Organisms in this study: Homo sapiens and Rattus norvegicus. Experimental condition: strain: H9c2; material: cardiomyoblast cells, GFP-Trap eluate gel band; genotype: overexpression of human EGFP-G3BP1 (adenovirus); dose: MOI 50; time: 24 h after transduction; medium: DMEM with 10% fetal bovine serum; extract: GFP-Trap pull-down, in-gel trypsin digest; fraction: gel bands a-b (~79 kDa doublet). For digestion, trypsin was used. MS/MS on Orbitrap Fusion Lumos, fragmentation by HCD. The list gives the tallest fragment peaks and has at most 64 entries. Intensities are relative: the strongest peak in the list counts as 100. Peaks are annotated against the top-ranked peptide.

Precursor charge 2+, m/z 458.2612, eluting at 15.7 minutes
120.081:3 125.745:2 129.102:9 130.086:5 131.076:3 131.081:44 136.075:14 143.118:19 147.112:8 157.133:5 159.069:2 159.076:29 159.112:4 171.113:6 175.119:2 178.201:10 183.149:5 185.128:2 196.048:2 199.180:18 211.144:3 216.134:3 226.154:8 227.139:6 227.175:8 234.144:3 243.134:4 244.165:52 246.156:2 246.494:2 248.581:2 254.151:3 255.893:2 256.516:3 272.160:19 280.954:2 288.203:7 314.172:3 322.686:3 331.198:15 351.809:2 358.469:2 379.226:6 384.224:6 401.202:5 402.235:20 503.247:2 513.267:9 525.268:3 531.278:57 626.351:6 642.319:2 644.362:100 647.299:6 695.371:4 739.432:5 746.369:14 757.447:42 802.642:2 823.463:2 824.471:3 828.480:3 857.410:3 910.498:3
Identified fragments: 147.112: y1; 244.165: y2; 331.198: y3; 402.235: y4; 531.278: y5; 644.362: y6; 322.686: y6(2+); 757.447: y7; 379.226: y7(2+); 828.480: y8; 159.076: b2; 272.160: b3; 129.102: y1-18; 130.086: y1-17; 226.154: y2-18; 227.139: y2-17; 314.172: y3-17; 384.224: y4-18; 513.267: y5-18; 626.351: y6-18; 739.432: y7-18; 254.151: b3-18; 131.081: a2; 157.133: internal AI-28; 185.128: internal AI; 199.180: internal IL-28; 227.175: internal IL; 243.134: internal LE; 401.202: internal LEAS
Best candidate: SAILEASPK
Certainty: 0.99
Elemental formula: C40H70N10O14
Calculated monoisotopic mass: 914.5073 Da
Error: +0.6 ppm
Cleavages seen: 8 of 8
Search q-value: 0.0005
Order not fixed by the main ion series: none